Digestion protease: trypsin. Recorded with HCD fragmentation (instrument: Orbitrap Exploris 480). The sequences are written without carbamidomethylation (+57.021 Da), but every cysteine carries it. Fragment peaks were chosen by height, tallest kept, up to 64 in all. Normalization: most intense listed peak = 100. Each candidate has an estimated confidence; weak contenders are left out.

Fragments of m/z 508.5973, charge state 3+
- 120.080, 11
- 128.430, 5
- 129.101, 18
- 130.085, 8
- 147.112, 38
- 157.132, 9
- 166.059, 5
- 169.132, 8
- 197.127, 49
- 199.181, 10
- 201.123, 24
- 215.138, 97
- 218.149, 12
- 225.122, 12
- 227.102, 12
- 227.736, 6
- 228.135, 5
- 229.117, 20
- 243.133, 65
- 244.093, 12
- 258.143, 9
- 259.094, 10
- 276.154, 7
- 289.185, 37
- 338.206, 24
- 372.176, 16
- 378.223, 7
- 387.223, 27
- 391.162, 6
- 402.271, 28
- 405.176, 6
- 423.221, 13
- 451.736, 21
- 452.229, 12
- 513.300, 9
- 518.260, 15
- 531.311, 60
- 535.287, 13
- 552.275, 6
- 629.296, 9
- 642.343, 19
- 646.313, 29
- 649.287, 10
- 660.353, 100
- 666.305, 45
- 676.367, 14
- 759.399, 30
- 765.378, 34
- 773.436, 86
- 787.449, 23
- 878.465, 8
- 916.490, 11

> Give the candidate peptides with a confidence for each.
KM[Oxidation]ELQIVNEFEK
ID confidence: 99%
Alternatives: -

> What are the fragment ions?
666.31 is y5, 147.11 is y1, 765.38 is y6, 759.40 is b6, 646.31 is b5, 129.10 is y1-H2O, 518.26 is b4, 423.22 is y3, 120.08 is F immonium, 649.29 is y5-NH3, 258.14 is y2-H2O, 629.30 is b5-NH3, 130.09 is y1-NH3, 878.47 is y7, 276.15 is y2, 552.28 is y4, 391.16 is internal-NEF, 405.18 is b3

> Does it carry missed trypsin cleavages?
The enzyme failed to cut after K1, giving a count of 1.

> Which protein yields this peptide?
Ubiquitin carboxyl-terminal hydrolase cyk-3 (cyk-3, Q8WT44), residues 299 to 310.

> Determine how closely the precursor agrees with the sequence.
Against the calculated m/z of 508.5973, the error is 0.0 ppm.

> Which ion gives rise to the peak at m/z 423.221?
At m/z 423.221: y3, corresponding to the last 3 residues (FEK), charge 1+.